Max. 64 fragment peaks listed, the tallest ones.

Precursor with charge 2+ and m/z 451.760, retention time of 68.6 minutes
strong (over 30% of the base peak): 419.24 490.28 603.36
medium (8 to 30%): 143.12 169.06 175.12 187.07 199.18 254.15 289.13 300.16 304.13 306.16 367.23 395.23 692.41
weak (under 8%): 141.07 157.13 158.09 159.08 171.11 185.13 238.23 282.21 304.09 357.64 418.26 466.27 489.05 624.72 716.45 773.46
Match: EGILALMR
Estimated confidence: 0.99
Mods: none
Chemical formula: C39H71N11O11S
Theoretical neutral mass: 901.5055 Da
Neutral mass: 901.505 Da
Termini: one end was not made by the enzyme
Order not shown by the fragments: E1-G2
Fragment matches: 143.12: GI-CO internal; 157.13: LA-CO internal; 158.09: y1-NH3; 159.08: a2; 169.06: b2-H2O; 171.11: GI internal; 175.12: y1; 185.13: LA internal; 187.07: b2; 289.13: y2-NH3; 300.16: b3; 306.16: y2; 395.23: b4-H2O; 419.24: y3; 466.27: b5-H2O; 490.28: y4; 603.36: y5; 716.45: y6

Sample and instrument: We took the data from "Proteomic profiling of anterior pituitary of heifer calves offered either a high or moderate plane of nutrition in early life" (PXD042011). Species of origin: Bos taurus. Conditions of this sample: material: anterior pituitary; time: 21 weeks of age. Proteolytic enzyme: trypsin. Fragmentation was carried out by HCD, with Q Exactive HF as the instrument.